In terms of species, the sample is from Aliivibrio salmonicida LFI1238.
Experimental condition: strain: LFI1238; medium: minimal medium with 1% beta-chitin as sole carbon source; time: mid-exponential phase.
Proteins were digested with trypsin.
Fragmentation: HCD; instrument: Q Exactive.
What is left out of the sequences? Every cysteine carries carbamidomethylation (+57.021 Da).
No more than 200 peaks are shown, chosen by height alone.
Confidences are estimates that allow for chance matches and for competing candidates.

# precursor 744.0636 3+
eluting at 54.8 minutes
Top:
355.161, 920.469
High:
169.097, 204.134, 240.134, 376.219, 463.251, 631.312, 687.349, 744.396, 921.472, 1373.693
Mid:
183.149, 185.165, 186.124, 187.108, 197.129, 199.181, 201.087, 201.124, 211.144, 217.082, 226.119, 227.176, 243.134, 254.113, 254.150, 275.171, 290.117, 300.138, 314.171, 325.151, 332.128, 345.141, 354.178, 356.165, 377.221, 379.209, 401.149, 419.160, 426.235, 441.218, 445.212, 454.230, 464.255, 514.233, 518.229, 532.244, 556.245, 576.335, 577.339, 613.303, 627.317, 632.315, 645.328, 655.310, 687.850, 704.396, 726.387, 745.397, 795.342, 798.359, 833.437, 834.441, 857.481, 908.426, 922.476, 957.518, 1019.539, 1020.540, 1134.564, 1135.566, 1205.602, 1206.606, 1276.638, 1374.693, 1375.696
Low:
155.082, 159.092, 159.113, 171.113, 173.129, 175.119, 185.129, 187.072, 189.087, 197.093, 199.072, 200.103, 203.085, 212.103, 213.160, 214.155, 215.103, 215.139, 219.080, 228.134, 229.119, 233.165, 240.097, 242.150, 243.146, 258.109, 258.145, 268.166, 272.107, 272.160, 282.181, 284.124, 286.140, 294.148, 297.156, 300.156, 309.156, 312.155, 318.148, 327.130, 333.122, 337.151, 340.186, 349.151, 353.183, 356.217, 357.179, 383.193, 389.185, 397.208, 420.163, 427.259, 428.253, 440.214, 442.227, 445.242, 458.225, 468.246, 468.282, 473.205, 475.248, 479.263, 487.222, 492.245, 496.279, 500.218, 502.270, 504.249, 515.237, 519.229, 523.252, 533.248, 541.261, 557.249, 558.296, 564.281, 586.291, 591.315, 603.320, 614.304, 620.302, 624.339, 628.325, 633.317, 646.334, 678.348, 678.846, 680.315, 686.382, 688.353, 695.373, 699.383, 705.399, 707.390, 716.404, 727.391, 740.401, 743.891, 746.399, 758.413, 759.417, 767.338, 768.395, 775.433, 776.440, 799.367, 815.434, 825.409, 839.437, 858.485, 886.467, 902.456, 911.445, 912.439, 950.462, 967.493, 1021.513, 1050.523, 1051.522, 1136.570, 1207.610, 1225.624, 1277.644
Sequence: VSMAEIIIPAADVSEQISTAGK
Reliability: secure
Modifications: none; Intensity explained: 65%; Bond coverage: 18 of 21; From protein: Alpha-1,4 glucan phosphorylase (malP, B6EQ29); Location: 634-655; Organism: Aliivibrio salmonicida; Observed mass: 2229.169 Da
Ion assignments:
- y2, 204.13
- y3, 275.17
- y4, 376.22
- y5, 463.25
- y6, 576.34
- y7, 704.40
- y8, 833.44
- y9, 920.47
- y10, 1019.54
- y11, 1134.56
- y12, 1205.60
- y13, 1276.64
- y14, 1373.69
- y14^2+, 687.35
- b2, 187.11
- b3, 318.15
- b4, 389.19
- b5, 518.23
- b6, 631.31
- b8, 857.48
- y2-H2O, 186.12
- y3-NH3, 258.15
- y5-H2O, 445.24
- y7-H2O, 686.38
- y8-H2O, 815.43
- y9-H2O, 902.46
- y14-H2O^2+, 678.35
- b2-H2O, 169.10
- b3-H2O, 300.14
- b5-H2O, 500.22
- b6-H2O, 613.30
- b7-H2O, 726.39
- a2, 159.11
- a6, 603.32
- int. IS-CO, 173.13
- int. IP-CO, 183.15
- int. AD, 187.07
- int. ST, 189.09
- int. SE-H2O, 199.07
- int. II-CO, 199.18
- int. AE, 201.09
- int. IS, 201.12
- int. MA, 203.09
- int. IP, 211.14
- int. QI-CO, 214.16
- int. DV, 215.10
- int. EI-CO, 215.14
- int. SE, 217.08
- int. SM, 219.08
- int. II, 227.18
- int. EQ-H2O, 240.10
- int. PAA, 240.13
- int. QI, 242.15
- int. EI, 243.13
- int. EQ, 258.11
- int. SMA-H2O, 272.11
- int. IPA, 282.18
- int. ADV, 286.14
- int. SMA, 290.12
- int. AEI, 314.17
- int. SEQ-H2O, 327.13
- int. MAE, 332.13
- int. SEQ, 345.14
- int. PAAD, 355.16
- int. EII, 356.22
- int. AADV, 357.18
- int. SMAE, 419.16
- int. MAEI, 445.21
- int. PAADV, 454.23
- int. SEQI, 458.23
- int. PAADVS, 541.26
- int. PAAD isotope, 356.17
- y4 isotope, 377.22
- int. SMAE isotope, 420.16
- y5 isotope, 464.26
- b5 isotope, 519.23
- y6 isotope, 577.34
- b6-H2O isotope, 614.30
- b6 isotope, 632.32
- b6 2nd isotope, 633.32
- y14-H2O^2+ isotope, 678.85
- y14^2+ isotope, 687.85
- y14^2+ 2nd isotope, 688.35
- y7 isotope, 705.40
- b7-H2O isotope, 727.39
- y8 isotope, 834.44
- b8 isotope, 858.49
- y9 isotope, 921.47
- y9 2nd isotope, 922.48
- y10 isotope, 1020.54
- y11 isotope, 1135.57
- y11 2nd isotope, 1136.57
- y12 isotope, 1206.61
- y12 2nd isotope, 1207.61
- y13 isotope, 1277.64
- y14 isotope, 1374.69
- y14 2nd isotope, 1375.70